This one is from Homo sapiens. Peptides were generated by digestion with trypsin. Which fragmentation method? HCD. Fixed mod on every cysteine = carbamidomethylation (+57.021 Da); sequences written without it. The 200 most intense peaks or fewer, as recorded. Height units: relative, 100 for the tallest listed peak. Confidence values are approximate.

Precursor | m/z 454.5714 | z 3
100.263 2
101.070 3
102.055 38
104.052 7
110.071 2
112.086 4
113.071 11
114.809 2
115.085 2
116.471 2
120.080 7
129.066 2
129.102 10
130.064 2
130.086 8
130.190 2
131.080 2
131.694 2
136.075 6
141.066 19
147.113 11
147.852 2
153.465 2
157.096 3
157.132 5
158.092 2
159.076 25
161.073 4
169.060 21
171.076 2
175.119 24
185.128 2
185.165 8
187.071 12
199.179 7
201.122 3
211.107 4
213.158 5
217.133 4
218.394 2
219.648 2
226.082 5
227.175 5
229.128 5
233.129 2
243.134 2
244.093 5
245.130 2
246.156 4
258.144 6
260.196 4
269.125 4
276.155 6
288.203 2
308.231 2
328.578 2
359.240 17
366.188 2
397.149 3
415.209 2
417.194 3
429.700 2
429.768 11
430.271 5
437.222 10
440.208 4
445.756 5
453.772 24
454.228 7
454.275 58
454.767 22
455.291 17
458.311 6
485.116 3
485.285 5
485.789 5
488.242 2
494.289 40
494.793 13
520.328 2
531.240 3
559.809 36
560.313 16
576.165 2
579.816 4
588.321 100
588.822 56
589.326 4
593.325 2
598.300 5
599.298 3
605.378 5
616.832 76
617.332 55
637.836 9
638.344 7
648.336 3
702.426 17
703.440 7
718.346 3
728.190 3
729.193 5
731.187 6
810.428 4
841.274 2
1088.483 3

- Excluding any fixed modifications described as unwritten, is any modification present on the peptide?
  Yes. Modification(s): acetylation on the N-terminus.

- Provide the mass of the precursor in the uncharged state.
  1360.692 Da, obtained as 3 × (m/z − 1.00728).

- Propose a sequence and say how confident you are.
  [Acetyl]-SGGMERPFVLAR
Reliability: 99%

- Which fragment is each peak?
  a1	102.06
Imm-M	104.05
Imm-R-NH3	112.09
Imm-F	120.08
internal LA-CO	157.13
y1-NH3	158.09
a2	159.08
b2-H2O	169.06
y1	175.12
internal LA	185.13
internal VL-CO	185.17
b2	187.07
internal VL	213.16
internal PF-CO	217.13
b3-H2O	226.08
y2-NH3	229.13
b3	244.09
internal PF	245.13
y2	246.16
y3	359.24
internal MER	417.19
y7++	429.77
y7++ isotope	430.27
y4	458.31
y8-H2O++	485.29
y8-H2O++ isotope	485.79
y8++	494.29
y8++ isotope	494.79
y9++	559.81
y9++ isotope	560.31
y10++	588.32
y10++ isotope	588.82
y10++ 2nd isotope	589.33
y5	605.38
y11++	616.83
y11++ isotope	617.33
y6	702.43

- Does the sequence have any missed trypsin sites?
  Zero missed sites.

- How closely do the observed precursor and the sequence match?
  Theoretical m/z = 454.5713, thus error = +0.2 ppm.

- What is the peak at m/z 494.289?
  Ion: y8++. m/z: 494.289. Corresponds to the last 8 residues (ERPFVLAR), charge 2+.